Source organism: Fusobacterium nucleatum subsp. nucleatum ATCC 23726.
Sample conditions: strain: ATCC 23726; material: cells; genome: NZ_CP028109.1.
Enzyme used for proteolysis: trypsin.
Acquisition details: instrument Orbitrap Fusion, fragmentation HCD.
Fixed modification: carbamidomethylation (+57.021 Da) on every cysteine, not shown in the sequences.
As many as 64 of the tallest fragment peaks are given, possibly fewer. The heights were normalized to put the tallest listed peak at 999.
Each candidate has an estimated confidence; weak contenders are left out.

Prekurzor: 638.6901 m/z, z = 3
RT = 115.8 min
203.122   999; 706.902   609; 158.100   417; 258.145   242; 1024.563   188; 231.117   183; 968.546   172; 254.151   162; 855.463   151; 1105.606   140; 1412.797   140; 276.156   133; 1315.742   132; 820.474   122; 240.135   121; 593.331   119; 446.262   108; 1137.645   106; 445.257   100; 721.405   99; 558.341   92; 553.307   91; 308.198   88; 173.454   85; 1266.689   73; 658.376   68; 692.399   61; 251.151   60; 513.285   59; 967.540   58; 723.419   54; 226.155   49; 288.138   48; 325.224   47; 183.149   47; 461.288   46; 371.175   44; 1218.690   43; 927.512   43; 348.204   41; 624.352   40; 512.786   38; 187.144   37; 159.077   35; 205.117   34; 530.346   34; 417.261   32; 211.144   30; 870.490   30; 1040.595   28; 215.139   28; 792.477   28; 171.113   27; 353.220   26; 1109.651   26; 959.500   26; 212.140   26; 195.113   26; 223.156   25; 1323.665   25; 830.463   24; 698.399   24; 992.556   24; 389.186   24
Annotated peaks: 276.156 = y2 | 446.262 = y4 | 593.331 = y5 | 692.399 = y6 | 855.463 = y7 | 968.546 = y8 | 1105.606 = y9 | 553.307 = y9^2 | 1218.690 = y10 | 1315.742 = y11 | 658.376 = y11^2 | 1412.797 = y12 | 706.902 = y12^2 | 231.117 = b2 | 288.138 = b3 | 389.186 = b4 | 258.145 = y2-18 | 371.175 = b4-18 | 203.122 = a2 | 159.077 = int. GT | 171.113 = int. GI | 183.149 = int. LP-28 | 187.144 = int. TL-28 | 195.113 = int. PP | 211.144 = int. LP | 215.139 = int. TL | 223.156 = int. IH-28 | 251.151 = int. IH | 308.198 = int. LPP | 348.204 = int. PIH | 445.257 = int. PPIH | 461.288 = int. PIHL | 513.285 = int. HLYV | 558.341 = int. PPIHL | 624.352 = int. PIHLY | 721.405 = int. PPIHLY | 723.419 = int. PIHLYV
First choice: MVGTLPPIHLYVFGIEK
Reliability: secure
Next best: -
PTMs: none; Formula: C92H144N20O22S; Error: -0.0 ppm; Share of listed intensity explained: 70%; From protein: Putative iron-sulfur cluster-binding protein (HMPREF0397_1653, D5REL8); Organism: Fusobacterium nucleatum; Neutral mass: 1913.048 Da; Order taken from the database: M1-V2, G14-I15, E16-K17